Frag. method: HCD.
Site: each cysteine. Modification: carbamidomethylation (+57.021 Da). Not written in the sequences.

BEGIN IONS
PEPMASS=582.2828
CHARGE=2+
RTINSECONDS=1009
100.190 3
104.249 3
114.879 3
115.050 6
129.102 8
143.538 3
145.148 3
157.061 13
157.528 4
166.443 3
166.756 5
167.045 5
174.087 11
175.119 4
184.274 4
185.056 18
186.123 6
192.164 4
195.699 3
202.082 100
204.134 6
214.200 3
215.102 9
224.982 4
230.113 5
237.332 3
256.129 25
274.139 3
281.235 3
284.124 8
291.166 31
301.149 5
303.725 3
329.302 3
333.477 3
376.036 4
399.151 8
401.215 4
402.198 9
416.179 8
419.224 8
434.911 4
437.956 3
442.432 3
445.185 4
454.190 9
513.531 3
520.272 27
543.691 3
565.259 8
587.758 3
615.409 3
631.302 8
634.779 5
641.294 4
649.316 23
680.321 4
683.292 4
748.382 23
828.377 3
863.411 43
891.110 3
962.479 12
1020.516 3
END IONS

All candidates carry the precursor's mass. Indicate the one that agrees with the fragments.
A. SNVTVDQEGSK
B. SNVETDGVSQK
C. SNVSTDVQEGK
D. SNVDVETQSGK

The answer is SNVDVETQSGK, option D. b and y ions matched: 6 for A, 4 for B, 5 for C and 11 for D.

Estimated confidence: secure
Fragment matches:
  204.134 y2
  291.166 y3
  419.224 y4
  520.272 y5
  649.316 y6
  748.382 y7
  863.411 y8
  962.479 y9
  202.082 b2
  301.149 b3
  416.179 b4
  129.102 y1-18
  186.123 y2-18
  274.139 y3-17
  401.215 y4-18
  402.198 y4-17
  631.302 y6-18
  185.056 b2-17
  284.124 b3-17
  399.151 b4-17
  174.087 a2
  215.102 int. VD
  230.113 int. TQ